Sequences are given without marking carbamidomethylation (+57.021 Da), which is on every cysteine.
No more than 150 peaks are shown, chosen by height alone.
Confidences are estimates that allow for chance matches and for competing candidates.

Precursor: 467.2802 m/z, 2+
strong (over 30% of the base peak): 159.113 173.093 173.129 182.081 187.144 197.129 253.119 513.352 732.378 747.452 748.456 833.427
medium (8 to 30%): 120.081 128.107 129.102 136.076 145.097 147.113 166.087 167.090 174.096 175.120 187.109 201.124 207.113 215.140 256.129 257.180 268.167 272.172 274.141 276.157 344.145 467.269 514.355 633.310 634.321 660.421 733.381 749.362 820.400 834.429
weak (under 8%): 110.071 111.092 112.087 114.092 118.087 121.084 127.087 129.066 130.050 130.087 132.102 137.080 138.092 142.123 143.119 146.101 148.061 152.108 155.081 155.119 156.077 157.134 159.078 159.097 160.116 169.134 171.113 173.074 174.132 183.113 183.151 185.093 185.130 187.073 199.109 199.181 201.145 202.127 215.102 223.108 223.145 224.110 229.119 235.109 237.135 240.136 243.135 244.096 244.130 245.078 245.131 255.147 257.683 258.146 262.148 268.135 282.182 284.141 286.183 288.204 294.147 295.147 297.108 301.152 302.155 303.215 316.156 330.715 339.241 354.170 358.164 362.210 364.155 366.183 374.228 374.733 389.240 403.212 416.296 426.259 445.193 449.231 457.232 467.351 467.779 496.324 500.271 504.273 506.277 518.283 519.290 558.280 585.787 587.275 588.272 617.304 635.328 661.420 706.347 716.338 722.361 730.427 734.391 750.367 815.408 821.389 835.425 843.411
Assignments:
mz,ion
175.120,y1 +R
303.215,y2 +K
416.296,y3 +I
513.352,y4 +P
257.180,y4++
660.421,y5 +F
330.715,y5++
747.452,y6 +S
374.228,y6++
187.109,b2 +SV
274.141,b3 +S
496.324,y4-NH3
730.427,y6-NH3
256.129,b3-H2O
159.113,a2
339.241,internal-PIK
112.087,immonium R-NH3
120.081,immonium F
121.084,immonium F isotope
160.116,a2 isotope
257.683,y4++ isotope
374.733,y6++ isotope
514.355,y4 isotope
661.420,y5 isotope
748.456,y6 isotope
Match: SVSFPIKR, strong
Calculated mass: 932.5444 Da | Error: +1.6 ppm | Matched intensity: 31% | Bonds covered: 6 of 7 | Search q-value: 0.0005 | Peptide ends: one end was not made by the enzyme

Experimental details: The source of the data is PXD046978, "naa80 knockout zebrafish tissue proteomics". The sample was prepared from Danio rerio. Zebrafish carrying CRISPR knockout alleles of naa80, the actin N-terminal acetyltransferase, were used to test whether Naa80 acetylates actins in vivo. Skeletal muscle, heart and gut from wild-type, heterozygous and homozygous (two allele) adult fish were analysed by shotgun proteomics to read actin N-terminal acetylation status. Experimental condition: material: gut; genotype: wild type. The proteins were cleaved with trypsin. Instrument and fragmentation method: Orbitrap Exploris 480, HCD.